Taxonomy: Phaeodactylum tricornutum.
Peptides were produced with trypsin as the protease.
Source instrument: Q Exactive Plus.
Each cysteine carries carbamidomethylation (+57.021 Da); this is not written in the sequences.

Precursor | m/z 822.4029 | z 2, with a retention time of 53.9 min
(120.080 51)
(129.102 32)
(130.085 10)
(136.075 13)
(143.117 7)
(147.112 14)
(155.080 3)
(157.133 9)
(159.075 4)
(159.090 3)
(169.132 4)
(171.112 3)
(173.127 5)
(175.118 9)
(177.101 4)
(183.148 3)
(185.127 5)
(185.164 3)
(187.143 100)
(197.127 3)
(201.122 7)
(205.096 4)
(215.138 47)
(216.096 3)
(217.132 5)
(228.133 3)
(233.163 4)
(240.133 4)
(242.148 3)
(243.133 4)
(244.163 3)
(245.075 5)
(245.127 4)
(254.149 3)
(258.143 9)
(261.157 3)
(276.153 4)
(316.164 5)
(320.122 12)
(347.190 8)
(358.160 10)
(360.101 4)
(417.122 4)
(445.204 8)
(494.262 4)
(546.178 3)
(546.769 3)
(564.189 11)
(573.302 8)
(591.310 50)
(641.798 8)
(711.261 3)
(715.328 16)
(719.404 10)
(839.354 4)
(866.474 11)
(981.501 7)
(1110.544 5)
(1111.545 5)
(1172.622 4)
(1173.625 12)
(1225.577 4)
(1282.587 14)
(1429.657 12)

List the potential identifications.
TLFGDEDFKPFAEK
P(correct): 0.99

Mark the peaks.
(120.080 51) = imm F
(129.102 32) = y1-H2O
(130.085 10) = y1-NH3
(136.075 13) = ?
(143.117 7) = ?
(147.112 14) = y1
(155.080 3) = ?
(157.133 9) = ?
(159.075 4) = ?
(159.090 3) = ?
(169.132 4) = ?
(171.112 3) = ?
(173.127 5) = ?
(175.118 9) = ?
(177.101 4) = int(FG-CO)
(183.148 3) = ?
(185.127 5) = ?
(185.164 3) = ?
(187.143 100) = a2
(197.127 3) = b2-H2O
(201.122 7) = ?
(205.096 4) = int(FG)
(215.138 47) = b2
(216.096 3) = ?
(217.132 5) = int(PF-CO)
(228.133 3) = ?
(233.163 4) = int(LF-CO)
(240.133 4) = ?
(242.148 3) = ?
(243.133 4) = ?
(244.163 3) = ?
(245.075 5) = int(DE)
(245.127 4) = int(PF)
(254.149 3) = ?
(258.143 9) = y2-H2O
(261.157 3) = int(LF)
(276.153 4) = y2
(316.164 5) = int(PFA)
(320.122 12) = int(FGD)
(347.190 8) = y3
(358.160 10) = ?
(360.101 4) = int(DED)
(417.122 4) = int(GDED)
(445.204 8) = int(PFAE)
(494.262 4) = y4
(546.178 3) = ?
(546.769 3) = y9-H2O 2+
(564.189 11) = ?
(573.302 8) = y5-H2O
(591.310 50) = y5
(641.798 8) = y11 2+
(711.261 3) = ?
(715.328 16) = y12 2+
(719.404 10) = y6
(839.354 4) = ?
(866.474 11) = y7
(981.501 7) = y8
(1110.544 5) = y9
(1111.545 5) = y9 isotope
(1172.622 4) = ?
(1173.625 12) = ?
(1225.577 4) = y10
(1282.587 14) = y11
(1429.657 12) = y12

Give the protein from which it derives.
Plant heme peroxidase family profile domain-containing protein (PHATRDRAFT_47395, B7G386), residues 288 to 301.

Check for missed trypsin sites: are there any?
None.